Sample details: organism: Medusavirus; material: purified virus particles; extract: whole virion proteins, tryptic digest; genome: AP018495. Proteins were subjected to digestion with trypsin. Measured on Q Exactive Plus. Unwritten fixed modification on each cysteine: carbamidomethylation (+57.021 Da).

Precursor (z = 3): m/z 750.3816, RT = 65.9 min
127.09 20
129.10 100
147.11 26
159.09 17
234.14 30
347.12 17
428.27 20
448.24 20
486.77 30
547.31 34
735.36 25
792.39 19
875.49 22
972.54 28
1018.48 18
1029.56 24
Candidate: KIWCFGPETTGPNTLVDVSK - very strong
PTMs: only the fixed ones; Formula: C101H157N25O31S; Error: +1.4 ppm; Backbone bonds with an ion: 11 of 19; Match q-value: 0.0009; Order taken from the database: K1-W3, C4-F5, P7-E8, N13-L15, D17-V18
Interpreted peaks: {"147.11": "y1", "234.14": "y2", "448.24": "y4", "547.31": "y5", "875.49": "y8", "972.54": "y9", "486.77": "y9++", "1029.56": "y10", "428.27": "b3", "735.36": "b5", "792.39": "b6", "1018.48": "b8", "129.10": "y1-H2O", "347.12": "int WC", "159.09": "W immonium"}